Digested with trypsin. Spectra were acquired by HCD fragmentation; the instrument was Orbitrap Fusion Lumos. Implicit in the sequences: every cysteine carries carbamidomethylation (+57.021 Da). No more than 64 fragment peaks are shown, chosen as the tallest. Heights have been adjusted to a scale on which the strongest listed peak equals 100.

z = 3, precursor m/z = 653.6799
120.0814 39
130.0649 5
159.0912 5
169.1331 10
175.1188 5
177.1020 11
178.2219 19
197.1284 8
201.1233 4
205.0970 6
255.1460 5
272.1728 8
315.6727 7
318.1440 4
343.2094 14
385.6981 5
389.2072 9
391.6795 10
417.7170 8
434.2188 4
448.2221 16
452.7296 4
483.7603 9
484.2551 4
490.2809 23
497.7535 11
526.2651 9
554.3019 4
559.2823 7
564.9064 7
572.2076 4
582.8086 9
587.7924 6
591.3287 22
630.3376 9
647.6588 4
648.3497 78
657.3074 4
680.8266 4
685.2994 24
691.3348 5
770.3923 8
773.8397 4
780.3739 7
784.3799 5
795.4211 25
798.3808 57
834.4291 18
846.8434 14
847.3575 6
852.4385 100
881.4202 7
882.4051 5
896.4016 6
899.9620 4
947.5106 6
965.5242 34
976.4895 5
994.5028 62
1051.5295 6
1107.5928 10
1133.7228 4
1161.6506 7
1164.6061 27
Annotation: 175.1188: y1 +R; 272.1728: y2 +P; 343.2094: y3 +A; 490.2809: y4 +F; 591.3287: y5 +T; 648.3497: y6 +G; 795.4211: y7 +F; 852.4385: y8 +G; 965.5242: y9 +L; 1161.6506: y11 +PV; 685.2994: b6; 798.3808: b7 +I; 448.2221: b8 2+ +P; 994.5028: b9 +V; 497.7535: b9 2+; 1107.5928: b10 +L; 554.3019: b10 2+; 1164.6061: b11 +G; 582.8086: b11 2+; 255.1460: y2-NH3; 630.3376: y6-H2O; 315.6727: y6-H2O 2+; 389.2072: y7-H2O 2+; 834.4291: y8-H2O; 417.7170: y8-H2O 2+; 947.5106: y9-H2O; 780.3739: b7-H2O; 976.4895: b9-H2O; 201.1233: a2; 169.1331: internal-PV-CO; 177.1020: internal-GF-CO; 197.1284: internal-PV; 205.0970: internal-GF; 120.0814: imm F
Suggested sequence: LN[+0.9840]DGHFIPVLGFGTFAPR - 95%
Chemical formula: C93H135N23O24 | Theoretical neutral mass: 1958.0050 Da | Error: +6.5 ppm | Bond coverage: 12 of 17 | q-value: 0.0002 | Observed mass: 1958.018 Da